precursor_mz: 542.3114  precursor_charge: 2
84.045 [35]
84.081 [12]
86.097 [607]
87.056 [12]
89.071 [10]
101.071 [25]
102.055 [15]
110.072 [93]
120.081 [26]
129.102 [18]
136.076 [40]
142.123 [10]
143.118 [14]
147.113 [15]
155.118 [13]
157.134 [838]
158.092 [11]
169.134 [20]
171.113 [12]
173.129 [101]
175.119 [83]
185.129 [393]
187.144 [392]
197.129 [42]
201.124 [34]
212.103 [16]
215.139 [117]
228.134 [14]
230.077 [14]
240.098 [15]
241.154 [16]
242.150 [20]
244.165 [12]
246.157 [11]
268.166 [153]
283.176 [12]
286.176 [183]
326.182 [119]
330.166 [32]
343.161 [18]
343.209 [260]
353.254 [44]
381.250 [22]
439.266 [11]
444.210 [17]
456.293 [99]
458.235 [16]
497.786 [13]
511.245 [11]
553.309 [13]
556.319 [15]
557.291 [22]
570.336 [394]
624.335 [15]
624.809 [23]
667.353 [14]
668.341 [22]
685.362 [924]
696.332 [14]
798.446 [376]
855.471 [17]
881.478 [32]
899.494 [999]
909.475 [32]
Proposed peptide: AITIDNLPAR
Confidence: 0.99
Chemical formula: C47H82N14O15
Precursor error: -0.1 ppm
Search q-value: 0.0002
Protein: Uncharacterized protein (NVIE_013090, A0A060HG03)
Residues: 39-48
Neutral mass: 1082.608 Da
Residues whose order the peaks leave open: A1-I2
Fragment ions:
ion	m/z
imm L/I	86.10
imm N	87.06
a2	157.13
y1-NH3	158.09
y1	175.12
b2	185.13
int(IT-CO)	187.14
int(IT-H2O)	197.13
int(IT)	215.14
int(NL)	228.13
int(DN)	230.08
y2	246.16
b3-H2O	268.17
b3	286.18
y3-NH3	326.18
int(TID)	330.17
int(IDN)	343.16
y3	343.21
b4-H2O	381.25
y4-NH3	439.27
int(TIDN)	444.21
y4	456.29
y9-H2O²⁺	497.79
y5-NH3	553.31
y5	570.34
y6-H2O	667.35
y6-NH3	668.34
y6	685.36
y7	798.45
y8-H2O	881.48
y8	899.49

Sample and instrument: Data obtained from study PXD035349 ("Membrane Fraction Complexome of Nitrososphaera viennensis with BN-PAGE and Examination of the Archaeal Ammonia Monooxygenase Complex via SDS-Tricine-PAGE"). The sample originates from Nitrososphaera viennensis EN76. Recorded for this sample: strain: EN76; material: membrane fraction; medium: freshwater medium with ammonium chloride and pyruvate; setting: continuous bioreactor culture; extract: n-dodecyl-beta-D-maltoside solubilised membrane proteins, gel bands. Enzyme used for proteolysis: trypsin. Instrument = Q Exactive HF. Where isotope peaks gave a fragment's charge, it was converted to its singly charged m/z.